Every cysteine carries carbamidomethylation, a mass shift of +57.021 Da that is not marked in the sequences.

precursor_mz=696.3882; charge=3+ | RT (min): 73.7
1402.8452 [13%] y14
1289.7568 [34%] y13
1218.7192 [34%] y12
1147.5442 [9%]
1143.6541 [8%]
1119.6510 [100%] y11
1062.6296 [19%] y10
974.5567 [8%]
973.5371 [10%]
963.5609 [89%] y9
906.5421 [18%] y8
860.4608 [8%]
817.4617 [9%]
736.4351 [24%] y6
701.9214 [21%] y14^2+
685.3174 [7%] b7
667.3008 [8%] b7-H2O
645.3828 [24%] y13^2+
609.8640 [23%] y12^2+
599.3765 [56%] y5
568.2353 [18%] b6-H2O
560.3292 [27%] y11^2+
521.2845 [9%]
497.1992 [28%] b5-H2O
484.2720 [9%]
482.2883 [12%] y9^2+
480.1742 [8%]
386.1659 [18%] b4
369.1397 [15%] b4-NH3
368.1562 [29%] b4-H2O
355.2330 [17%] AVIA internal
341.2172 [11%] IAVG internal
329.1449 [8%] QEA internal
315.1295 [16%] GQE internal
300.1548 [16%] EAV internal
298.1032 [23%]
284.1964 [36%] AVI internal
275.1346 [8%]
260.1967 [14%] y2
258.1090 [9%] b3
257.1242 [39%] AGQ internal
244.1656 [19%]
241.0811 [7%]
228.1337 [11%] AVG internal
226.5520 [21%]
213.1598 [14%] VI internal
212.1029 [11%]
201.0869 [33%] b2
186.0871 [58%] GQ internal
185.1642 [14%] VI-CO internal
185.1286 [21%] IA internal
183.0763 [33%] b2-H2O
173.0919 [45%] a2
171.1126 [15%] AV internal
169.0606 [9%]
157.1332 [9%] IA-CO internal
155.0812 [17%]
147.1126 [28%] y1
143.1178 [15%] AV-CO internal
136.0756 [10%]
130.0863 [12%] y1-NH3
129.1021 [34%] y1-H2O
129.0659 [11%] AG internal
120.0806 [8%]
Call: EAGQEAVIAVGVGGLHPEIIK [99%]
Molecular formula: C93H155N25O29
Monoisotopic mass: 2086.1423 Da
Intensity explained: 84%
Cleavages seen: 14 of 20
From protein: Ribonuclease Y (rny, H9UDW2)
Residues: 298-318
Species: Fervidobacterium pennivorans
Precursor neutral mass: 2086.143 Da
Order not shown by the fragments: E1-A2, E5-V7, G14-L15, P17-I19

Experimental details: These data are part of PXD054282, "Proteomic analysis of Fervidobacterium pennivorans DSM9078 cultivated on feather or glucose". Organism: Fervidobacterium pennivorans DSM 9078. The proteins underwent trypsin digestion. The mass spectrometer was Orbitrap Exploris 480.